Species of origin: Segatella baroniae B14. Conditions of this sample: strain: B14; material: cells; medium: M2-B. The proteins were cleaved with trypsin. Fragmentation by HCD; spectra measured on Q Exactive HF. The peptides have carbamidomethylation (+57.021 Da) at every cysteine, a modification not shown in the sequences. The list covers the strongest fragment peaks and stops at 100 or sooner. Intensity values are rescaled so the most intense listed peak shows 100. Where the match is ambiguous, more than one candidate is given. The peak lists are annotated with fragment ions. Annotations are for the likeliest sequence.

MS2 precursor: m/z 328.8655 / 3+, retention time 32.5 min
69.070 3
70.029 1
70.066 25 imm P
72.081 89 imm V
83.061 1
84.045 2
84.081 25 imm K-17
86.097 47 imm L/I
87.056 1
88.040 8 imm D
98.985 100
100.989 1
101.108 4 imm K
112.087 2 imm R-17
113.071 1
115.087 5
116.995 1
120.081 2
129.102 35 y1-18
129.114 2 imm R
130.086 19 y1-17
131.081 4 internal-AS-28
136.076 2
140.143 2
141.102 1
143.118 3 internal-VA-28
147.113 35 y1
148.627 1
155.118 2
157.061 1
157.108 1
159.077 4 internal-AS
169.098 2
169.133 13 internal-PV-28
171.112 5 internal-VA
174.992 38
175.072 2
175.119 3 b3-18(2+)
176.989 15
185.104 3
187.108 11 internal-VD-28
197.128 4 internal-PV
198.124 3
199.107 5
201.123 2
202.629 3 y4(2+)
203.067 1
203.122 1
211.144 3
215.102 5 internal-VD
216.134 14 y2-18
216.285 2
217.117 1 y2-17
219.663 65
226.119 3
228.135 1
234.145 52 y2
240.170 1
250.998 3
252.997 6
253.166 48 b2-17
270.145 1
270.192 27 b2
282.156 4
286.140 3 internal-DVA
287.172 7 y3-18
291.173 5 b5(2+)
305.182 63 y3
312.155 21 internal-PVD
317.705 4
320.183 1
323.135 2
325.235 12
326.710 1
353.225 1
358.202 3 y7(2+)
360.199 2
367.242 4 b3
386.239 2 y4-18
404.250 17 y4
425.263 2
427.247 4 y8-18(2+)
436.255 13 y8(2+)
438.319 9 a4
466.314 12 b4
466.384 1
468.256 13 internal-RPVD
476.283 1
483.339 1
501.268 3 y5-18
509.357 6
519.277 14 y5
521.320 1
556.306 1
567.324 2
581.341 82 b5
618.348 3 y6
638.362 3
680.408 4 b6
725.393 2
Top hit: IRPVDVASK (confidence 0.99)
PTMs: none | Calculated monoisotopic mass: 983.5764 Da | Cleavages seen: 8 of 8 | Neutral mass: 983.575 Da | Specificity: one end was not made by the enzyme